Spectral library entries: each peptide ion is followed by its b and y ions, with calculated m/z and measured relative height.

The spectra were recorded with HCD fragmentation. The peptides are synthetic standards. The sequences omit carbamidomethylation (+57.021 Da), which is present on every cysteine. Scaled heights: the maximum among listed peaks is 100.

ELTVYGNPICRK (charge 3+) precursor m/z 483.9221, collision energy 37
[147.1128, 4] <y1>
[243.1339, 7] <b2>
[288.6679, 1] <y4(2+)>
[303.2139, 3] <y2>
[337.1943, 51] <y5(2+)>
[344.1816, 1] <b3>
[394.2158, 10] <y6(2+)>
[422.7265, 11] <y7(2+)>
[463.2446, 31] <y3>
[504.2582, 25] <y8(2+)>
[553.7924, 4] <y9(2+)>
[576.3286, 18] <y4>
[604.3162, 1] <y10(2+)>
[673.3814, 100] <y5>
[787.4243, 12] <y6>
[844.4458, 44] <y7>
[1007.5091, 29] <y8>

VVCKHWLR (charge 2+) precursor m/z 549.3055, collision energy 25
[175.1190, 37] <y1>
[199.1441, 26] <b2>
[359.1747, 32] <b3>
[450.2371, 100] <y6(2+)>
[474.2823, 19] <y3>
[499.7713, 43] <y7(2+)>
[611.3412, 61] <y4>
[739.4362, 21] <y5>
[899.4669, 66] <y6>
[923.4920, 16] <b7>

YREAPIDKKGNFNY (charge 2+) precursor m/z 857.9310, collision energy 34
[182.0812, 3] <y1>
[296.1241, 10] <y2>
[320.1717, 13] <b2>
[423.2112, 1] <b7(2+)>
[443.1925, 3] <y3>
[449.2143, 15] <b3>
[487.2587, 1] <b8(2+)>
[520.2514, 28] <b4>
[551.3062, 10] <b9(2+)>
[579.8170, 15] <b10(2+)>
[598.3090, 1] <y10(2+)>
[617.3042, 3] <b5>
[636.8384, 15] <b11(2+)>
[710.3726, 25] <b12(2+)>
[730.3882, 22] <b6>
[742.3519, 15] <y6>
[767.3940, 21] <b13(2+)>
[776.3994, 16] <y13(2+)>
[845.4152, 100] <b7>
[870.4468, 13] <y7>
[973.5101, 24] <b8>
[985.4738, 3] <y8>
[1098.5579, 1] <y9>
[1101.6051, 16] <b9>
[1158.6266, 3] <b10>
[1195.6106, 4] <y10>
[1266.6477, 1] <y11>
[1272.6696, 3] <b11>
[1395.6903, 1] <y12>
[1419.7379, 1] <b12>

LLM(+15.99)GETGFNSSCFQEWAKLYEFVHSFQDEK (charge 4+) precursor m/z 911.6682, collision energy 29
[147.1128, 25] <y1>
[227.1754, 100] <b2>
[276.1554, 83] <y2>
[374.2108, 58] <b3>
[431.2323, 19] <b4>
[445.7038, 43] <y7(2+)>
[519.2409, 15] <y4>
[560.2748, 24] <b5>
[568.7722, 13] <y9(2+)>
[661.3225, 22] <b6>
[666.3093, 17] <y5>
[714.8251, 12] <y11(2+)>
[753.3414, 55] <y6>
[835.4147, 32] <y13(2+)>
[860.0618, 15] <y20(3+)>
[870.9332, 29] <y14(2+)>
[889.0724, 21] <y21(3+)>
[890.4003, 73] <y7>
[927.0867, 55] <y22(3+)>
[963.9729, 29] <y15(2+)>
[976.1096, 30] <y23(3+)>
[989.4687, 28] <y8>
[995.1167, 58] <y24(3+)>
[1090.8207, 53] <y27(3+)>
[1136.5371, 24] <y9>
[1139.8324, 34] <y28(3+)>
[1246.0730, 30] <y19(2+)>
[1265.5797, 28] <y10>
[1289.5890, 33] <y20(2+)>
[1333.1050, 37] <y21(2+)>

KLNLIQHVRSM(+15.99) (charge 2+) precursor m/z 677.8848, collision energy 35
[166.0532, 55] <y1>
[242.1863, 17] <b2>
[253.0853, 7] <y2>
[323.1605, 3] <y5(2+)>
[356.2292, 22] <b3>
[387.1898, 4] <y6(2+)>
[409.1864, 33] <y3>
[443.7318, 10] <y7(2+)>
[469.3133, 26] <b4>
[500.2738, 5] <y8(2+)>
[508.2548, 32] <y4>
[551.8458, 13] <b9(2+)>
[557.2953, 21] <y9(2+)>
[582.3973, 17] <b5>
[595.3618, 5] <b10(2+)>
[613.8373, 12] <y10(2+)>
[645.3137, 75] <y5>
[773.3723, 100] <y6>
[847.5148, 7] <b7>
[886.4564, 62] <y7>
[946.5833, 8] <b8>
[999.5404, 22] <y8>
[1113.5834, 34] <y9>
[1226.6674, 8] <y10>

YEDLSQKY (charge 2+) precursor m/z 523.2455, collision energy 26
[182.0812, 20] <y1>
[293.1132, 83] <b2>
[310.1761, 20] <y2>
[319.6790, 1] <y5(2+)>
[377.1925, 1] <y6(2+)>
[408.1401, 41] <b3>
[432.7085, 4] <b7(2+)>
[438.2347, 6] <y3>
[441.7138, 2] <y7(2+)>
[521.2242, 8] <b4>
[525.2667, 37] <y4>
[608.2562, 3] <b5>
[638.3508, 17] <y5>
[753.3777, 100] <y6>
[864.4098, 9] <b7>
[882.4203, 27] <y7>

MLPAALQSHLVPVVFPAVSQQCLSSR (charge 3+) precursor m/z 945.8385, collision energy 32
[175.1190, 5] <y1>
[245.1318, 15] <b2>
[262.1510, 7] <y2>
[342.1846, 2] <b3>
[349.1830, 12] <y3>
[439.7111, 1] <y7(2+)>
[462.2671, 5] <y4>
[475.2498, 1] <b9(2+)>
[484.2588, 4] <b5>
[531.7919, 3] <b10(2+)>
[532.7613, 2] <y9(2+)>
[581.3260, 5] <b11(2+)>
[597.3429, 2] <b6>
[616.8062, 44] <y11(2+)>
[622.2977, 12] <y5>
[629.8525, 4] <b12(2+)>
[679.3867, 6] <b13(2+)>
[690.3405, 15] <y12(2+)>
[725.4014, 2] <b7>
[728.9209, 1] <b14(2+)>
[750.3563, 16] <y6>
[802.4551, 2] <b15(2+)>
[812.4335, 2] <b8>
[837.9352, 1] <y15(2+)>
[878.4149, 17] <y7>
[949.4924, 8] <b9>
[965.4469, 53] <y8>
[1062.5764, 22] <b10>
[1064.5153, 21] <y9>
[1135.5525, 19] <y10>
[1161.6449, 64] <b11>
[1232.6052, 100] <y11>
[1258.6976, 1] <b12>
[1296.1918, 3] <y24(2+)>
[1357.7661, 9] <b13>
[1379.6736, 21] <y12>
[1456.8345, 9] <b14>
[1603.9028, 9] <b15>
[1674.8632, 14] <y15>
[1773.9316, 1] <y16>

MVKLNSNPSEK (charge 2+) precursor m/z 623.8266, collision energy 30
[147.1128, 8] <y1>
[231.1162, 13] <b2>
[276.1554, 4] <y2>
[359.2112, 6] <b3>
[363.1874, 2] <y3>
[394.2102, 1] <b7(2+)>
[460.2402, 22] <y4>
[472.2952, 17] <b4>
[486.2526, 1] <b9(2+)>
[508.7722, 100] <y9(2+)>
[558.3064, 17] <y10(2+)>
[574.2831, 5] <y5>
[586.3381, 3] <b5>
[661.3151, 13] <y6>
[673.3702, 1] <b6>
[775.3581, 43] <y7>
[787.4131, 5] <b7>
[888.4421, 60] <y8>
[971.4979, 2] <b9>
[1016.5371, 38] <y9>
[1100.5405, 3] <b10>
[1115.6055, 5] <y10>